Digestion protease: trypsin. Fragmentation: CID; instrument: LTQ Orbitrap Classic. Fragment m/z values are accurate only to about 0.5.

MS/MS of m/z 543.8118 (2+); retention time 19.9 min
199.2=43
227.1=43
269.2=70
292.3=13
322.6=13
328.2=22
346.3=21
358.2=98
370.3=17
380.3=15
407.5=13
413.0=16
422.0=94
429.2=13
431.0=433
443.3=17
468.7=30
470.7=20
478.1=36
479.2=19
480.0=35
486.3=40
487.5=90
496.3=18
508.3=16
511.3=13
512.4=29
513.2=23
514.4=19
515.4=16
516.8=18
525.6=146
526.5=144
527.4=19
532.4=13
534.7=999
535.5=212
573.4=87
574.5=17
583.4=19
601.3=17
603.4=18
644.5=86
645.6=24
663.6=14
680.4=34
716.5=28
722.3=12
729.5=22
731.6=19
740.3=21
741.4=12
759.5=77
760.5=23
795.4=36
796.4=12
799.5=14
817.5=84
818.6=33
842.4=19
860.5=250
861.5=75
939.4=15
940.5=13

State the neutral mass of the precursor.
1085.609 Da [(m/z − 1.00728) × 2].

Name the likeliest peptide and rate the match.
LLTDASKPGGK
Est. probability: 0.99

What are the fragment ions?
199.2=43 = a2
227.1=43 = ?
269.2=70 = ?
292.3=13 = ?
322.6=13 = ?
328.2=22 = b3
346.3=21 = ?
358.2=98 = y4
370.3=17 = ?
380.3=15 = ?
407.5=13 = ?
413.0=16 = ?
422.0=94 = y9-H2O^2+
429.2=13 = ?
431.0=433 = y9^2+
443.3=17 = ?
468.7=30 = ?
470.7=20 = ?
478.1=36 = ?
479.2=19 = ?
480.0=35 = ?
486.3=40 = ?
487.5=90 = y10^2+
496.3=18 = ?
508.3=16 = ?
511.3=13 = ?
512.4=29 = ?
513.2=23 = ?
514.4=19 = ?
515.4=16 = ?
516.8=18 = ?
525.6=146 = ?
526.5=144 = ?
527.4=19 = ?
532.4=13 = ?
534.7=999 = parent-H2O^2+
535.5=212 = ?
573.4=87 = y6
574.5=17 = y6 13C
583.4=19 = ?
601.3=17 = ?
603.4=18 = ?
644.5=86 = y7
645.6=24 = y7 13C
663.6=14 = ?
680.4=34 = ?
716.5=28 = ?
722.3=12 = ?
729.5=22 = b7
731.6=19 = ?
740.3=21 = ?
741.4=12 = ?
759.5=77 = y8
760.5=23 = y8 13C
795.4=36 = ?
796.4=12 = ?
799.5=14 = ?
817.5=84 = ?
818.6=33 = ?
842.4=19 = ?
860.5=250 = y9
861.5=75 = y9 13C
939.4=15 = ?
940.5=13 = ?

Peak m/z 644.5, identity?
The identity of the m/z 644.5 peak is y7: the last 7 residues (ASKPGGK), charge 1+.

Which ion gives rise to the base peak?
The ion parent-H2O^2+ gives the peak at m/z 534.7; it corresponds to the whole peptide after loss of water.

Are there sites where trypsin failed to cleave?
No missed cleavages.

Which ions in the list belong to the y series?
y4, y6, y7, y8, y9 and y10.